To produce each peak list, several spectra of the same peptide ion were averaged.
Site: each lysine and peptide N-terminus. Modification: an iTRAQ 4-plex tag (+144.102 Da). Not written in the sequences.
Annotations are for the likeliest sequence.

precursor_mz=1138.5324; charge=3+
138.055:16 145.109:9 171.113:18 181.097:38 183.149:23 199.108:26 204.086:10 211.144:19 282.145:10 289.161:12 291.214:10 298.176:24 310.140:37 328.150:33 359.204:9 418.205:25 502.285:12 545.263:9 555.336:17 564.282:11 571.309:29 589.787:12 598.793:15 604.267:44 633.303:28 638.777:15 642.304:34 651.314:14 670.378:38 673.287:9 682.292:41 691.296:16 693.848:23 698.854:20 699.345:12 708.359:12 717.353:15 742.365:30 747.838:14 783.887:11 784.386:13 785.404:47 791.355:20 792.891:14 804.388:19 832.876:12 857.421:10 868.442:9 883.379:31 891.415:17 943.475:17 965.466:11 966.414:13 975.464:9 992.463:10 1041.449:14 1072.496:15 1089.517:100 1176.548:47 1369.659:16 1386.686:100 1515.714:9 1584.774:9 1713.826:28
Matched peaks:
289.161: y_2
418.205: y_3
604.267: y_5
717.353: y_6
804.388: y_7
891.415: y_8
992.463: y_9
1089.517: y_10
545.263: y_10++
1176.548: y_11
1386.686: y_13
693.848: y_13++
1515.714: y_14
1713.826: y_16
857.421: y_16++
502.285: b_3
883.379: b_6
1041.449: b_8
699.345: y_6-H2O
1072.496: y_10-NH3
1369.659: y_13-NH3
571.309: b_4-H3PO4
670.378: b_5-H3PO4
785.404: b_6-H3PO4
966.414: b_7-H2O
943.475: b_8-H3PO4
564.282: b_10-H3PO4++
651.314: b_12-H3PO4++
691.296: b_12-H2O++
747.838: b_13-H2O++
791.355: b_14-H2O++
965.466: b_18-H3PO4++
171.113: internal-LG
181.097: internal-TP-H2O
183.149: internal-PL-CO
199.108: internal-TP
211.144: internal-PL
298.176: internal-PLS
310.140: internal-PTE-H2O
328.150: internal-PTE
145.109: intact tag
Peptide: RSNS[Phospho]VDTGPSSSLSTPTEPLSPTSSLGEERN, probability 85% / RS[Phospho]NSVDTGPSSSLSTPTEPLSPTSSLGEERN, probability 10%
PTMs: phosphorylation on S4
Chemical formula: C133[13C]3H226N40[15N]O59P
Calculated monoisotopic mass: 3412.5753 Da
Bond coverage: 15 of 30
Protein: Glycogen [starch] synthase, muscle (Gys1, Q9Z1E4)
Protein positions: 708-738
Taxon: Mus musculus
Stretches of unproven order: R1-N3, S4-D6, T7-G8, P9-T15, P16-T17, P19-L20, G27-E28, R30-N31

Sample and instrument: The biological source of the sample is Mus musculus. Precursors were fragmented using HCD.